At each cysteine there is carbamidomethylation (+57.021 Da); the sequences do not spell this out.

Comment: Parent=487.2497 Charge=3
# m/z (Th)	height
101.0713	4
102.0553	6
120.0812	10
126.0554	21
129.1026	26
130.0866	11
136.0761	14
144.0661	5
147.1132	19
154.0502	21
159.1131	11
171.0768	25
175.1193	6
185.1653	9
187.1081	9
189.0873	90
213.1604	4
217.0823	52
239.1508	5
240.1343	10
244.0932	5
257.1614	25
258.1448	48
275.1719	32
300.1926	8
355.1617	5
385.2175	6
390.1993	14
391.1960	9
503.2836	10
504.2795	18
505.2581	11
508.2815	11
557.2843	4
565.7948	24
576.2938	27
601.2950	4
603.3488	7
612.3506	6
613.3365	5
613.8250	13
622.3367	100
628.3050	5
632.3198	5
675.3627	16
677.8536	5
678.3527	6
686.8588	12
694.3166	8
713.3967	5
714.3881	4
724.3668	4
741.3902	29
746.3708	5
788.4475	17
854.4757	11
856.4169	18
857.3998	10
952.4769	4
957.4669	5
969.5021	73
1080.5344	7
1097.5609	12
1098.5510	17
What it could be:
1) SELDRLNELDQK: 99%
PTMs: none; Elemental formula: C60H102N18O24; Error: -2.8 ppm; Matched intensity: 53%; Bonds covered: 10 of 11; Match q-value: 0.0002; Source protein: DUF2897 domain-containing protein (VC_2154, Q9KQ50); Position in protein: 44-55; Taxon: Vibrio cholerae; Residues whose order the peaks leave open: N7-E8
Annotation: {"101.07": "Imm-Q", "102.06": "Imm-E", "129.10": "y(1)-H2O", "130.09": "y(1)-NH3", "147.11": "y(1)", "189.09": "a(2)", "217.08": "b(2)", "244.09": "int(NE)", "257.16": "y(2)-H2O", "258.14": "y(2)-NH3", "275.17": "y(2)", "385.22": "int(LDR)", "390.20": "y(3)", "503.28": "y(4)", "508.28": "y(8)++", "557.28": "y(9)-NH3++", "565.79": "y(9)++", "601.30": "b(5)", "613.34": "y(10)-H2O++", "613.83": "y(10)-NH3++", "622.34": "y(10)++", "677.85": "y(11)-H2O++", "678.35": "y(11)-H2O++ M+1", "686.86": "y(11)++", "746.37": "y(6)", "957.47": "b(8)"}
Likely co-fragmented peptide: AHLEDAGYVLTDR (3+), giving y(1) 175.12, y(3) 391.20, y(4) 504.28, y(5) 603.35, b(7) 694.32

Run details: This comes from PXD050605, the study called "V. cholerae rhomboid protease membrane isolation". Taxonomy: Vibrio cholerae O1 biovar El Tor str. N16961. The sample: strain: N16961; material: membrane fraction; fraction: gel band 10. Proteolytic enzyme: trypsin. The instrument was Orbitrap Fusion Lumos.